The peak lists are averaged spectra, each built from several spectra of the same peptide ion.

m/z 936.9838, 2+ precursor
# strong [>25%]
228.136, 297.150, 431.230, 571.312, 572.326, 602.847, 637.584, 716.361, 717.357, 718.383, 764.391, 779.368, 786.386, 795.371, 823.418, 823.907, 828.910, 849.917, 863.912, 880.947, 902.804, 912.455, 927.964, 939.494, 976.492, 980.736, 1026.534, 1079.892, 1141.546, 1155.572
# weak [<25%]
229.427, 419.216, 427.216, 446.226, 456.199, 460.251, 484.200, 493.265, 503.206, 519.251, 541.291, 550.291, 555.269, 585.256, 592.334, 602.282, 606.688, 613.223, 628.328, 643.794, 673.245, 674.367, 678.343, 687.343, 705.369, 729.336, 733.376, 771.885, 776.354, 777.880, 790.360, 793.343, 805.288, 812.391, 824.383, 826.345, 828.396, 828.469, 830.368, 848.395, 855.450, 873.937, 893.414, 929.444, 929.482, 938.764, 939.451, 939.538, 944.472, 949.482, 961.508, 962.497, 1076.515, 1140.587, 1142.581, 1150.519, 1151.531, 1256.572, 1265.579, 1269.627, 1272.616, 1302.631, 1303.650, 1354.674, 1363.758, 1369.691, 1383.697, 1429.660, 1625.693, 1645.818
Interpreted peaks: 571.312 is y6; 718.383 is y7; 855.450 is y8; 912.455 is y9; 1140.587 is y11; 1354.674 is y13; 1645.818 is y16; 823.418 is y16++; 228.136 is b2; 519.251 is b5; 733.376 is b7; 848.395 is b8; 961.508 is b9; 1155.572 is b11; 1302.631 is b12; 828.396 is b16++; 863.912 is b17++; 297.150 is b3-H2O; 602.282 is b6-H2O; 716.361 is b7-NH3; 830.368 is b8-H2O; 944.472 is b9-NH3; 927.964 is precursor-H2O++; 823.907 is y16++ iso1; 962.497 is b9 iso1; 1303.650 is b12 iso1
Best hit: NISFGTIDLGHFPNAAAK [99%]
Mods: none
Molecular formula: C85H129N23O25
Theoretical neutral mass: 1871.9530 Da
Share of listed intensity explained: 35%
Cleavages seen: 10 of 17
Stretches of unproven order: N1-I2, S3-G5, T6-I7, P13-A16

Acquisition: The biological source of the sample is Zea mays. Fragment ions were generated by CID.